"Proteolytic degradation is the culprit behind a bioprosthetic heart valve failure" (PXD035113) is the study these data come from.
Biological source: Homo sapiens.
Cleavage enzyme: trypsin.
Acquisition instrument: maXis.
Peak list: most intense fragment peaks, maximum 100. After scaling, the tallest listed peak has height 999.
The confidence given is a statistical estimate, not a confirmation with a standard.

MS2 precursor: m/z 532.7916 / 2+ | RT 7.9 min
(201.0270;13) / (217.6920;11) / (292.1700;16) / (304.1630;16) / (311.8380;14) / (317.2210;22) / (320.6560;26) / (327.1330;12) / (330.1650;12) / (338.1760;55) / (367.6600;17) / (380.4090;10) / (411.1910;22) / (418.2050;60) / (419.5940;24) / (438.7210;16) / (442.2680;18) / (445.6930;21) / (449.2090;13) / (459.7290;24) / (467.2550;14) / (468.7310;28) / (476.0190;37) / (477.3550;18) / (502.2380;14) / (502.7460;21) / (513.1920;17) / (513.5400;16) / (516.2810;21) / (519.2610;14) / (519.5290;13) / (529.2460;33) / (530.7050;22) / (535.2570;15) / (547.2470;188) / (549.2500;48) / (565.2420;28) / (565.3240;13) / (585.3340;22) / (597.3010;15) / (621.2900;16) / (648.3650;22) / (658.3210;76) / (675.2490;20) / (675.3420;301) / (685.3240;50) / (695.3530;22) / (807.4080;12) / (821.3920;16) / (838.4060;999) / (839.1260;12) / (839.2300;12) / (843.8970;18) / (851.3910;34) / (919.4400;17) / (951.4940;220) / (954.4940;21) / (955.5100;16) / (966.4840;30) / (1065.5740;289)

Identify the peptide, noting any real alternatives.
IIYKENER
Reliability: 99%

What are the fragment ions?
838.4060  y_6
675.3420  y_5
951.4940  y_7
547.2470  y_4
658.3210  y_5-NH3
418.2050  y_3
338.1760  y_5^2+
411.1910  y_6-NH3^2+
304.1630  y_2

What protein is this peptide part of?
Complement factor H (CFH, P08603), residues 225 to 232.

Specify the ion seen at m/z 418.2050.
That's y_3 at m/z 418.2050, in other words the last 3 residues (NER), charge 1+.